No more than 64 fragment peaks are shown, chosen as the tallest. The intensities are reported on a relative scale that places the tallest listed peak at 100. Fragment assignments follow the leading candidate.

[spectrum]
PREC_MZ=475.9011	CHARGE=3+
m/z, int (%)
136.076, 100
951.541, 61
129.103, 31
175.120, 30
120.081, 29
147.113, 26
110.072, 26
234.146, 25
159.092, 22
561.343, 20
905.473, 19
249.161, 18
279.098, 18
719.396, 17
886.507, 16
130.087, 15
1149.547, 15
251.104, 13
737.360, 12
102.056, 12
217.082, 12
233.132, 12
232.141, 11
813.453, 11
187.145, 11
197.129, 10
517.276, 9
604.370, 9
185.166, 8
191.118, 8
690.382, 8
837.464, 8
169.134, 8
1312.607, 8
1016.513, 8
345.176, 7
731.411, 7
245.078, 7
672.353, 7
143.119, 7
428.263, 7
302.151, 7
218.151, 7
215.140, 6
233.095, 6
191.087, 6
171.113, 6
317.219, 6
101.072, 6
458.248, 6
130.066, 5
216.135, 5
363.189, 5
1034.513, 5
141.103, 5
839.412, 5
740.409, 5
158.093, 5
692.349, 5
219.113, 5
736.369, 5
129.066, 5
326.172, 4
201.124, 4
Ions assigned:
m/z 147.113: y1 +K
m/z 234.146: y2 +S
m/z 363.189: y3 +E
m/z 604.370: y5 +KL
m/z 719.396: y6 +D
m/z 905.473: y7 +W
m/z 1034.513: y8 +E
m/z 1149.547: y9 +D
m/z 1312.607: y10 +Y
m/z 129.103: y1-H2O
m/z 130.087: y1-NH3
m/z 216.135: y2-H2O
m/z 345.176: y3-H2O
m/z 1016.513: y8-H2O
m/z 249.161: a2
m/z 102.056: imm. E
m/z 136.076: imm. Y
m/z 159.092: imm. W
Candidate: LYDEWDKLESK
Confidence in the match: firm, 99%
Lower-ranked matches: n/a
Mods: none
Elemental formula: C65H96N14O22
Backbone bonds with an ion: 9 of 10
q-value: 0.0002
Source protein: Lysine--tRNA ligase (lysS, A0ABY3Z3N2)
Position in protein: 377-387
Taxon: Streptomyces rimosus
Order taken from the database: K7-L8

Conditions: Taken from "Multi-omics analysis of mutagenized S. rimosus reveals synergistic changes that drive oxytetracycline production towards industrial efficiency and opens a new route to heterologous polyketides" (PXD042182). Sample source (organism): Streptomyces rimosus subsp. rimosus. Recorded for this sample: material: cells. Proteins were proteolysed with trypsin. These spectra were measured on Q Exactive HF. Peaks come from MaxQuant's processed lists, in which most multiply charged fragments are given as 1+.